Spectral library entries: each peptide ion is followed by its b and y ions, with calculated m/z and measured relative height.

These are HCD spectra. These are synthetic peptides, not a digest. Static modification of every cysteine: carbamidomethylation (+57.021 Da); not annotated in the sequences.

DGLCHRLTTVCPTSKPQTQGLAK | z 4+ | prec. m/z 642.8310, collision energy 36
-----
147.113=54.6 "y1"
173.056=10.0 "b2"
218.150=41.5 "y2"
286.140=22.3 "b3"
331.234=3.1 "y3"
370.169=22.4 "b6(2+)"
385.198=3.8 "b10(3+)"
388.255=15.6 "y4"
419.238=6.8 "y12(3+)"
421.740=52.4 "y8(2+)"
426.711=12.0 "b7(2+)"
446.170=7.9 "b4"
472.582=5.2 "y13(3+)"
477.235=17.9 "b8(2+)"
485.788=8.0 "y9(2+)"
516.314=7.3 "y5"
527.759=36.6 "b9(2+)"
529.304=6.4 "y10(2+)"
539.287=1.9 "y15(3+)"
577.293=23.2 "b10(2+)"
579.828=8.7 "y11(2+)"
583.229=3.1 "b5"
617.362=29.5 "y6"
628.354=57.3 "y12(2+)"
657.308=40.9 "b11(2+)"
662.698=4.7 "y18(3+)"
708.369=39.7 "y13(2+)"
708.385=39.7 "y19(3+)"
739.330=7.1 "b6"
745.420=12.2 "y7"
756.358=8.2 "b13(2+)"
757.903=2.5 "y14(2+)"
761.728=16.6 "y20(3+)"
799.423=2.8 "y21(3+)"
808.427=4.7 "y15(2+)"
842.473=100.0 "y8"
852.414=4.9 "b7"
953.462=4.4 "b8"
970.568=5.4 "y9"
1054.510=4.8 "b9"
1057.600=7.2 "y10"
1153.578=12.7 "b10"
1158.648=4.0 "y11"
1255.700=7.2 "y12"
1313.609=4.4 "b11"
-----

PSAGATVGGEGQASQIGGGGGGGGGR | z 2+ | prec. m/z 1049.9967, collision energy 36
-----
175.119=3.7 "y1"
185.092=17.5 "b2"
232.140=1.7 "y2"
256.129=15.6 "b3"
289.162=3.0 "y3"
313.151=21.8 "b4"
346.183=6.8 "y4"
384.188=21.4 "b5"
403.205=8.6 "y5"
460.226=9.4 "y6"
485.235=16.5 "b6"
517.248=12.4 "y7"
574.269=11.9 "y8"
584.304=5.8 "b7"
631.291=17.0 "y9"
688.312=89.6 "y10"
801.396=34.2 "y11"
827.389=3.6 "b10"
929.455=17.6 "y12"
1016.487=38.9 "y13"
1087.524=36.2 "y14"
1215.583=10.1 "y15"
1272.604=47.0 "y16"
1298.597=2.1 "b15"
1401.646=12.3 "y17"
1458.668=26.1 "y18"
1515.689=100.0 "y19"
1614.758=25.0 "y20"
1715.806=19.8 "y21"
1843.864=3.3 "y23"
-----

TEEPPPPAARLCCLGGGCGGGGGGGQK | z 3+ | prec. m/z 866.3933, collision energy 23
-----
195.111=5.6 "y4(2+)"
231.098=60.5 "b2"
360.140=30.2 "b3"
457.193=15.3 "b4"
554.246=5.2 "b5"
617.300=5.7 "y8"
674.322=10.6 "y9"
796.882=4.1 "b14(2+)"
854.377=10.9 "y18(2+)"
890.425=6.1 "b9"
973.941=24.1 "y21(2+)"
1005.417=14.1 "y13"
1022.467=73.9 "y22(2+)"
1070.994=97.4 "y23(2+)"
1119.520=100.0 "y24(2+)"
1184.041=10.5 "y25(2+)"
-----